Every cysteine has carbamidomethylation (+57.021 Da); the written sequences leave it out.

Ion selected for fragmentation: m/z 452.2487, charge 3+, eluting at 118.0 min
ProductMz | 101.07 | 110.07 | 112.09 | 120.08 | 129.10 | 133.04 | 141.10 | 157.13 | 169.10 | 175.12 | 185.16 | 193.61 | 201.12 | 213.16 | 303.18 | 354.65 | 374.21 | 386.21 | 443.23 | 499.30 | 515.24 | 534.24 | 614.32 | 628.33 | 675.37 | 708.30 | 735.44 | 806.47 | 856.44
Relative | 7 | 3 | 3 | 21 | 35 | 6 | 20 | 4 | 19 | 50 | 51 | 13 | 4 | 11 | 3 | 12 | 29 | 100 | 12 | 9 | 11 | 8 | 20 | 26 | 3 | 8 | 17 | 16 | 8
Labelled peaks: 175.12 y1+, 386.21 y3+, 193.61 y3++, 499.30 y4+, 614.32 y5+, 515.24 b5+, 628.33 b6+, 856.44 b8+, 185.16 int. VL-CO, 213.16 int. VL, 112.09 immonium R-NH3
Best hit: DGDKVLIDIPNR
P(correct): 0.99
Not ruled out: none close
Modifications: none
Elemental formula: C58H99N17O20
Calculated monoisotopic mass: 1353.7252 Da
Mass error: -0.7 ppm
Share of listed intensity explained: 57%
Species: Pseudomonas putida
Precursor neutral mass: 1353.724 Da

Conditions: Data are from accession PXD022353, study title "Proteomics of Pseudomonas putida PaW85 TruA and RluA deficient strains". The origin of the sample is Pseudomonas putida KT2440. Sample conditions: strain: PaW85 (KT2440 isogenic); material: whole cells; genotype: wild type; medium: M9 glucose + casamino acids; time: mid-log phase. The protein sample was treated with trypsin for digestion. Instrument = LTQ Orbitrap XL.